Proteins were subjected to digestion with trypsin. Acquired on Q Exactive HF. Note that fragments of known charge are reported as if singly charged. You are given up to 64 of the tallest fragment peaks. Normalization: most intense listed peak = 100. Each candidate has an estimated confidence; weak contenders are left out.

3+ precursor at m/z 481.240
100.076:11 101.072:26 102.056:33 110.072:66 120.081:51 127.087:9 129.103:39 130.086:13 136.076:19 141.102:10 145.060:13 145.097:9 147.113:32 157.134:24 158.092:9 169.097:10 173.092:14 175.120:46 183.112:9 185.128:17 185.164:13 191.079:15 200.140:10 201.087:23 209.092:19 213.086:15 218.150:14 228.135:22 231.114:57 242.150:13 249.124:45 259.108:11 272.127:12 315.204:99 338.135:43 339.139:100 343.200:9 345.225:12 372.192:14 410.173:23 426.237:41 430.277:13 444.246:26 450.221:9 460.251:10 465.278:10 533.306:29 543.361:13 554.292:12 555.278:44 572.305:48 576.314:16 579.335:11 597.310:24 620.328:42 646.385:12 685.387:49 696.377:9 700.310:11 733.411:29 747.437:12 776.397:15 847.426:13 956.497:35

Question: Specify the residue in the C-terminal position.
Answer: Arginine, R.

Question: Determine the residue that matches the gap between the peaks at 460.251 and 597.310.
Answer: They sit 137.059 apart, and that matches histidine (H) (residue mass 137.059).

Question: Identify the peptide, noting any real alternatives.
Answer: ATPDTPYVHDVAR (confident, 99%)

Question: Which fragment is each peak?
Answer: 110.072 (H immonium), 136.076 (Y immonium), 145.097 (a2), 158.092 (y1-NH3), 173.092 (b2), 175.120 (y1), 242.150 (a3), 345.225 (y3), 460.251 (y4), 597.310 (y5), 696.377 (y6), 956.497 (y8)

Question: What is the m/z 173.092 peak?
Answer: Assignment for m/z 173.092: b2, i.e. the first 2 residues (AT), charge 1+.

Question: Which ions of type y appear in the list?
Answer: y1, y3, y4, y5, y6 and y8.

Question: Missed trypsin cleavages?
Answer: No.

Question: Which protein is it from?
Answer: asparagine synthase (glutamine-hydrolyzing) (asnO5, A0ABY3ZD70), residues 308 to 320.